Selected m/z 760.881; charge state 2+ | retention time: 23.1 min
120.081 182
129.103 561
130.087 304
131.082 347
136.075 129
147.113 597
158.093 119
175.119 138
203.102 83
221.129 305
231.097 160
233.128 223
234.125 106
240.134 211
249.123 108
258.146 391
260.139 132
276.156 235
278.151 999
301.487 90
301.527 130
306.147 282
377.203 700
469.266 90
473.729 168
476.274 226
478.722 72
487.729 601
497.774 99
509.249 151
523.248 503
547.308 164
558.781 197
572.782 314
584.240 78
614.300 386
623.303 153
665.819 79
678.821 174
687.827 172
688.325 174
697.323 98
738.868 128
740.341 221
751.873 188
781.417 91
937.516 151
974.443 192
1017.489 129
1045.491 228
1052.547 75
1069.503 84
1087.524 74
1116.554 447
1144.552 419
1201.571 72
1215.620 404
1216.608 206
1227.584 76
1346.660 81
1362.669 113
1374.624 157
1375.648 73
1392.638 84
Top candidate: [+57.0215]-TFYDRPHAVTEK
How sure: 85%
Formula: C68H101N19O21 | Calculated mass: 1519.7419 Da | Explained intensity: 78% | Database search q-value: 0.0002 | Source protein: YbjN domain-containing protein (OGH68_19580, A0ABY6I9Q7) | Protein positions: 79-90 | Precursor neutral mass: 1519.747 Da | Order taken from the database: P6-H7
Peak labels: 147.11 y1 | 276.16 y2 | 377.20 y3 | 476.27 y4 | 547.31 y5 | 781.42 y7 | 937.52 y8 | 469.27 y8^2 | 1052.55 y9 | 1215.62 y10 | 1362.67 y11 | 306.15 b2 | 584.24 b4 | 740.34 b5 | 974.44 b7 | 487.73 b7^2 | 1045.49 b8 | 523.25 b8^2 | 1144.55 b9 | 572.78 b9^2 | 623.30 b10^2 | 1374.62 b11 | 687.83 b11^2 | 129.10 y1-18 | 130.09 y1-17 | 258.15 y2-18 | 478.72 b7-18^2 | 1227.58 b10-18 | 614.30 b10-18^2 | 678.82 b11-18^2 | 131.08 a1 | 278.15 a2 | 1017.49 a8 | 1116.55 a9 | 1346.66 a11 | 751.87 precursor-18^2 | 203.10 int TE-28 | 231.10 int TE | 120.08 imm. F | 136.08 imm. Y | 688.33 b11^2+i

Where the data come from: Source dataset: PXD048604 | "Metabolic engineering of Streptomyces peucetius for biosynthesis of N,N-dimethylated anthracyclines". This sample is of Streptomyces peucetius subsp. caesius origin. The proteins were cleaved with trypsin. The fragmentation method was HCD, and the measurements were made on Q Exactive HF.